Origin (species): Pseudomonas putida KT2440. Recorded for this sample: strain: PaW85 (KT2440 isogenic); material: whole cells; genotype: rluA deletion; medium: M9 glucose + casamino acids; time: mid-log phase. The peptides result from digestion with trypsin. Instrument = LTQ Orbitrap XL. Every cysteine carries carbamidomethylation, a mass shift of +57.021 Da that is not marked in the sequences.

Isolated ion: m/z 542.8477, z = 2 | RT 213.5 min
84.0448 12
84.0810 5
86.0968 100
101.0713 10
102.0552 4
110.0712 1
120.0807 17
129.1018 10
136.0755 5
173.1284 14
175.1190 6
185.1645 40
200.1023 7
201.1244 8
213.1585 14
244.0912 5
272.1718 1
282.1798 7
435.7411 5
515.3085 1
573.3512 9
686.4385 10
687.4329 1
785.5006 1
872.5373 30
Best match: VLSVIWVLR (0.99)
Modified residues: none
Mass error: +0.4 ppm
Bonds covered: 5 of 8
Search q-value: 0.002
Protein's organism: Pseudomonas putida
Residues the ladder does not order: V1-L2, W6-L8
Ion assignments:
84.0448 12 n/a
84.0810 5 n/a
86.0968 100 imm L/I
101.0713 10 n/a
102.0552 4 n/a
110.0712 1 n/a
120.0807 17 n/a
129.1018 10 n/a
136.0755 5 n/a
173.1284 14 int LS-CO
175.1190 6 y1
185.1645 40 a2
200.1023 7 n/a
201.1244 8 int LS
213.1585 14 b2
244.0912 5 n/a
272.1718 1 n/a
282.1798 7 b3-H2O
435.7411 5 n/a
515.3085 1 n/a
573.3512 9 y4
686.4385 10 y5
687.4329 1 n/a
785.5006 1 y6
872.5373 30 y7